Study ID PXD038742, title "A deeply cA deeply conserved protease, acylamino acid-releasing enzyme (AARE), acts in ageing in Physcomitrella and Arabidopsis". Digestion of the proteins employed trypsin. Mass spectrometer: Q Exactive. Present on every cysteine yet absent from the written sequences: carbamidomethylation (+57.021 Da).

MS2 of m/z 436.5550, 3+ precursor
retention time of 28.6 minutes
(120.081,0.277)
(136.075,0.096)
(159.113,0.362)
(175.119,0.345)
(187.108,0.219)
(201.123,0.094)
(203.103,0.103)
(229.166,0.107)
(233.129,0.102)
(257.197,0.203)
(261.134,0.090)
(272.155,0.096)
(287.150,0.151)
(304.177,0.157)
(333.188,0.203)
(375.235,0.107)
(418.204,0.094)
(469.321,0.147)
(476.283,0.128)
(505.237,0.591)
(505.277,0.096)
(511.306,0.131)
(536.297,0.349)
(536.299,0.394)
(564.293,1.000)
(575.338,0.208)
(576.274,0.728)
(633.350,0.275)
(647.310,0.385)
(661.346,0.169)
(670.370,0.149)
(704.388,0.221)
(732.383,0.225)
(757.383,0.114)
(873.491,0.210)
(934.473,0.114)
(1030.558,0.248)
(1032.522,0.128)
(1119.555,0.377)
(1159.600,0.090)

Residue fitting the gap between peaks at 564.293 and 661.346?
Gap 97.053: proline (P), residue mass 97.053.

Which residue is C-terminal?
Glycine (G)

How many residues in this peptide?
It has 12 residues.

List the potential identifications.
FRPYPAAGDRTG
Reliability: firm, 99%

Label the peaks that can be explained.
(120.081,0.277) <imm. F>
(136.075,0.096) <imm. Y>
(159.113,0.362) <unassigned>
(175.119,0.345) <unassigned>
(187.108,0.219) <unassigned>
(201.123,0.094) <unassigned>
(203.103,0.103) <unassigned>
(229.166,0.107) <unassigned>
(233.129,0.102) <unassigned>
(257.197,0.203) <unassigned>
(261.134,0.090) <unassigned>
(272.155,0.096) <unassigned>
(287.150,0.151) <b2-NH3+>
(304.177,0.157) <b2+>
(333.188,0.203) <y3+>
(375.235,0.107) <unassigned>
(418.204,0.094) <unassigned>
(469.321,0.147) <unassigned>
(476.283,0.128) <unassigned>
(505.237,0.591) <y5+>
(505.277,0.096) <unassigned>
(511.306,0.131) <unassigned>
(536.297,0.349) <unassigned>
(536.299,0.394) <a4+>
(564.293,1.000) <b4+>
(575.338,0.208) <unassigned>
(576.274,0.728) <y6+>
(633.350,0.275) <a5+>
(647.310,0.385) <y7+>
(661.346,0.169) <b5+>
(670.370,0.149) <unassigned>
(704.388,0.221) <a6+>
(732.383,0.225) <b6+>
(757.383,0.114) <unassigned>
(873.491,0.210) <unassigned>
(934.473,0.114) <unassigned>
(1030.558,0.248) <unassigned>
(1032.522,0.128) <unassigned>
(1119.555,0.377) <unassigned>
(1159.600,0.090) <unassigned>